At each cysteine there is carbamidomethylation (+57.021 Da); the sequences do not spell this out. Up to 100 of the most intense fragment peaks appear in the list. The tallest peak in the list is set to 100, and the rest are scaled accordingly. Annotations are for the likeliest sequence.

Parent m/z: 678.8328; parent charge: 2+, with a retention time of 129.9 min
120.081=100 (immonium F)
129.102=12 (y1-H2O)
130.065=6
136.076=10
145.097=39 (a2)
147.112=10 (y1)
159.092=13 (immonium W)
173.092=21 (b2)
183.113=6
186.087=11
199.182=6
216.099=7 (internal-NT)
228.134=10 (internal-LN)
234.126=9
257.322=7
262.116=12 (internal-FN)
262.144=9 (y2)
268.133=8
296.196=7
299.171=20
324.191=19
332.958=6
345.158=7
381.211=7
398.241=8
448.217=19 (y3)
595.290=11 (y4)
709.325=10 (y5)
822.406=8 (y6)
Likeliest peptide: TAFNTLNFWDK (99%)
Monoisotopic mass: 1355.6510 Da; Precursor mass error: +0.0 ppm; Share of listed intensity explained: 67%; Cleavages seen: 7 of 10; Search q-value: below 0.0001

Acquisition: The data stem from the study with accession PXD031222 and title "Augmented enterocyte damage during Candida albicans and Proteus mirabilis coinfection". Species in the dataset: Candida albicans and Proteus mirabilis HI4320. The digestion used trypsin. The instrument was Q Exactive HF.